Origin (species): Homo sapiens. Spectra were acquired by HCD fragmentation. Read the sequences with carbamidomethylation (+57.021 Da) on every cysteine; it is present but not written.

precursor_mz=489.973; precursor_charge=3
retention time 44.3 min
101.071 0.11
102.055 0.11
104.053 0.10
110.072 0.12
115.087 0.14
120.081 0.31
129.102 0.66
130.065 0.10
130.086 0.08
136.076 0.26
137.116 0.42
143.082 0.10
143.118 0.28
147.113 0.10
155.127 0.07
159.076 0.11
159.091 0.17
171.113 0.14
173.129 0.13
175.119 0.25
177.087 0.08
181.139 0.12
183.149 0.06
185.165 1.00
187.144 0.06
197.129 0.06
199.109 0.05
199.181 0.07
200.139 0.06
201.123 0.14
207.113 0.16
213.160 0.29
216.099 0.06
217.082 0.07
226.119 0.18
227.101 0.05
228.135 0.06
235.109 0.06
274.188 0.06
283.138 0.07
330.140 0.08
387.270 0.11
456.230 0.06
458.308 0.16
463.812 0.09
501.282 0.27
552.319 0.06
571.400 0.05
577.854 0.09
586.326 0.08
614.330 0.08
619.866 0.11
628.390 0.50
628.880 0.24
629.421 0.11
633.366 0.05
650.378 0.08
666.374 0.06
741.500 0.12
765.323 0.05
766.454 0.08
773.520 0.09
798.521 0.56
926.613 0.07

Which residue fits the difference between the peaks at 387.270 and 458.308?
A residue mass of 71.037, that of alanine (A), matches the observed gap of 71.038.

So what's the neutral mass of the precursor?
Taking the proton mass 1.00728 off the m/z and then multiplying by 3 gives 1466.897 Da.

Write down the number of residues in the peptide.
Peptide length = 15 residues.

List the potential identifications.
LVTGGNKGIGLAIVR (0.99)

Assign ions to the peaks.
y1 = 175.12; a2 = 185.17; b2 = 213.16; int. TGG = 216.10; int. GIG = 228.14; y2 = 274.19; int. TGGN = 330.14; y3 = 387.27; y4 = 458.31; y9(2+) = 463.81; y12(2+) = 577.85; y13-NH3(2+) = 619.87; y7 = 741.50; y8 = 798.52; y9 = 926.61

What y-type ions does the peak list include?
y1, y2, y3, y4, y7, y8, y9 and y12.

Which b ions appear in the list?
b2.

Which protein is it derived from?
Carbonyl reductase [NADPH] 1 (CBR1, P16152), residues 9 to 23.

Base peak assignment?
m/z 185.165 is identified as a2, representing the first 2 residues (LV), charge 1+, minus CO.